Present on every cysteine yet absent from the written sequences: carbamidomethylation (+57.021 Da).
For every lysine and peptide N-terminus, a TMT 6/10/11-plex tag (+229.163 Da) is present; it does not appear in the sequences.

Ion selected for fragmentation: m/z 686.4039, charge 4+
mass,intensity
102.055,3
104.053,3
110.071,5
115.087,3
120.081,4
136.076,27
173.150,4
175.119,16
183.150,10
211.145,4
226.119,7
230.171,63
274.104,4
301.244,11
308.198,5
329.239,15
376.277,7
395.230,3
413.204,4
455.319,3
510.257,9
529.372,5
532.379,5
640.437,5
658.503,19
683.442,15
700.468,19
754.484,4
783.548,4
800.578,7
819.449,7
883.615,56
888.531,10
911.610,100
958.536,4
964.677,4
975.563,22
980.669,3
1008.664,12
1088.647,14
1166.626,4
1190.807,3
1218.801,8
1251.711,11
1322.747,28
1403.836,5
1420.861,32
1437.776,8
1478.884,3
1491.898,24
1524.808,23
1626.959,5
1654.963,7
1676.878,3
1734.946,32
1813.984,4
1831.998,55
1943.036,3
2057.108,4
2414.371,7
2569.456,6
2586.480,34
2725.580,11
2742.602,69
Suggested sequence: VKPQPPLSDAYLSGMPAKR
How sure: 0.99
Runners-up: none
Molecular formula: C116[13C]12H211N28[15N]3O32S
Mass error: -0.2 ppm
Explained intensity: 88%
Bonds covered: 16 of 18
Protein match: Large proline-rich protein BAG6 (BAG6, P46379)
Protein positions: 1032-1050
Organism: Homo sapiens
Measured neutral mass: 2741.586 Da
Fragment ions: 175.12 [y1], 532.38 [y2], 700.47 [y4], 888.53 [y6], 975.56 [y7], 1088.65 [y8], 1251.71 [y9], 1322.75 [y10], 1437.78 [y11], 1524.81 [y12], 819.45 [y13 2+], 1734.95 [y14], 1832.00 [y15], 2057.11 [y17], 2414.37 [y18], 329.24 [b1], 783.55 [b3], 911.61 [b4], 1008.66 [b5], 1218.80 [b7], 1420.86 [b9], 1491.90 [b10], 1654.96 [b11], 683.44 [y4-NH3], 958.54 [y7-NH3], 1813.98 [y15-H2O], 1943.04 [y16-NH3], 1403.84 [b9-NH3], 301.24 [a1], 658.50 [a2], 883.62 [a4], 980.67 [a5], 1190.81 [a7], 1626.96 [a11], 2742.60 [precursor], 183.15 [internal PL-CO], 211.15 [internal PL], 226.12 [internal PQ], 274.10 [internal SDA], 308.20 [internal PPL], 395.23 [internal PPLS], 413.20 [internal PLSD], 455.32 [internal KP], 510.26 [internal PPLSD], 104.05 [immonium M], 136.08 [immonium Y], 230.17 [tag ion]

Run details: Taxonomy: Homo sapiens. The protease here was trypsin. Acquisition instrument: Q Exactive HF-X. The software merged each recognised isotope cluster into one peak at charge 1.